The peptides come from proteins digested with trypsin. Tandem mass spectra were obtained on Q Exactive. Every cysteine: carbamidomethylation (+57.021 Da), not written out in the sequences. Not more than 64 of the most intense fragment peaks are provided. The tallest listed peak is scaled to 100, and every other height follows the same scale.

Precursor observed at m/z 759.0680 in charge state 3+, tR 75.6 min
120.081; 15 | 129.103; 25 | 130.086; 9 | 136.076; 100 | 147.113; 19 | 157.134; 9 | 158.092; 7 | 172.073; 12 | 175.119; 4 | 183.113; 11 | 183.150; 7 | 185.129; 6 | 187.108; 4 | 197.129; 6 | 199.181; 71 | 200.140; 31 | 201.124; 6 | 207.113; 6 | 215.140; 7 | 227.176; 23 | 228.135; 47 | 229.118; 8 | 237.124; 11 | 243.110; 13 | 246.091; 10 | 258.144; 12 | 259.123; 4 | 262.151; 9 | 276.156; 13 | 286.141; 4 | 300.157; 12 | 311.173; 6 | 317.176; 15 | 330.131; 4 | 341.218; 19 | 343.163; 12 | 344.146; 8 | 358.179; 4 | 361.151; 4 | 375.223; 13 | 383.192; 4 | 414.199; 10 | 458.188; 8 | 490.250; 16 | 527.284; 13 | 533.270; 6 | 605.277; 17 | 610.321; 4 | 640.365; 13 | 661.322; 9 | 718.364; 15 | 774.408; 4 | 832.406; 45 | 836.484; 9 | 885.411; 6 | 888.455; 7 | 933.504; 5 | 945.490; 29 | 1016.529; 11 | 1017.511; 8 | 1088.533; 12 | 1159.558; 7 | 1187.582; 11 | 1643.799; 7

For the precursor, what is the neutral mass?
2274.182 Da, i.e. (m/z − 1.00728) × 3.

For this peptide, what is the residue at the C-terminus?
It is lysine (K).

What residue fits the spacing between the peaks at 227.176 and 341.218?
Gap: 114.042 | Match: asparagine (N) | Residue mass: 114.043

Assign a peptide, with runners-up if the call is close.
IINLDALTYAGNALNLDDVEK
Confidence: near certain

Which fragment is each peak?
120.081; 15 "?" | 129.103; 25 "y_1-18" | 130.086; 9 "y_1-17" | 136.076; 100 "imm(Y)" | 147.113; 19 "y_1" | 157.134; 9 "AL-28 internal" | 158.092; 7 "?" | 172.073; 12 "GN internal" | 175.119; 4 "?" | 183.113; 11 "?" | 183.150; 7 "?" | 185.129; 6 "AL internal" | 187.108; 4 "?" | 197.129; 6 "LT-18 internal" | 199.181; 71 "a_2" | 200.140; 31 "IN-28 internal" | 201.124; 6 "LD-28 internal" | 207.113; 6 "?" | 215.140; 7 "LT internal" | 227.176; 23 "b_2" | 228.135; 47 "IN internal" | 229.118; 8 "LD internal" | 237.124; 11 "?" | 243.110; 13 "AGN internal" | 246.091; 10 "?" | 258.144; 12 "y_2-18" | 259.123; 4 "?" | 262.151; 9 "?" | 276.156; 13 "y_2" | 286.141; 4 "?" | 300.157; 12 "LDA internal" | 311.173; 6 "?" | 317.176; 15 "?" | 330.131; 4 "DDV internal" | 341.218; 19 "b_3" | 343.163; 12 "NLD internal" | 344.146; 8 "LDD internal" | 358.179; 4 "?" | 361.151; 4 "?" | 375.223; 13 "y_3" | 383.192; 4 "?" | 414.199; 10 "NLDA internal" | 458.188; 8 "NLDD internal" | 490.250; 16 "y_4" | 527.284; 13 "?" | 533.270; 6 "?" | 605.277; 17 "y_5" | 610.321; 4 "?" | 640.365; 13 "b_6" | 661.322; 9 "?" | 718.364; 15 "y_6" | 774.408; 4 "?" | 832.406; 45 "y_7" | 836.484; 9 "b_8-18" | 885.411; 6 "?" | 888.455; 7 "?" | 933.504; 5 "?" | 945.490; 29 "y_8" | 1016.529; 11 "y_9" | 1017.511; 8 "?" | 1088.533; 12 "?" | 1159.558; 7 "?" | 1187.582; 11 "y_11" | 1643.799; 7 "?"